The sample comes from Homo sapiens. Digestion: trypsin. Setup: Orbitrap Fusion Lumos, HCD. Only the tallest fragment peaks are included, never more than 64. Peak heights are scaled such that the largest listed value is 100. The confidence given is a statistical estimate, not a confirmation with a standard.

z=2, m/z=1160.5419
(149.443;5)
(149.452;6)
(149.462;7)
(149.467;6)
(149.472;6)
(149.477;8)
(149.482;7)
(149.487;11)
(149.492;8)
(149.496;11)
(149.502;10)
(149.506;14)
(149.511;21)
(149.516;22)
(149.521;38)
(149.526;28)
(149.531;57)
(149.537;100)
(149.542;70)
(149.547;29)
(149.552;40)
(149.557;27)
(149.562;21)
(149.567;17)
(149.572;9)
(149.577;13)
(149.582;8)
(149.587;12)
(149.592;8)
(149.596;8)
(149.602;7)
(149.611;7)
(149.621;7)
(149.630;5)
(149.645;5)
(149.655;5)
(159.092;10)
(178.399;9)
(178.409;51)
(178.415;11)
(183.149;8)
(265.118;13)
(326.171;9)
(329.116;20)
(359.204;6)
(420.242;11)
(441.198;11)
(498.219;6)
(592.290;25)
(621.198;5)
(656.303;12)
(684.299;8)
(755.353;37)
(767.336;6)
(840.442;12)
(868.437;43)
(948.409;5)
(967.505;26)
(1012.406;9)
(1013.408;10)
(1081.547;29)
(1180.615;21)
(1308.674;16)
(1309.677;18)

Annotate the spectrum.
329.116: y2, 1012.406: y8, 420.242: b1, 592.290: b3, 755.353: b4, 868.437: b5, 967.505: b6, 1081.547: b7, 1180.615: b8, 1308.674: b9, 265.118: y2-CH4SO, 948.409: y8-CH4SO, 840.442: a5, 326.171: internal PID, 441.198: internal PIDD, 498.219: internal PIDDG, 684.299: internal PIDDGW, 159.092: Imm-W, 1013.408: y8 M+1, 1309.677: b9 M+1

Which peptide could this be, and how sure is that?
[TMTpro]-DGDYIVNVQPIDDGWM[Oxidation]Y
Match confidence: 99%

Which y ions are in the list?
y2 and y8.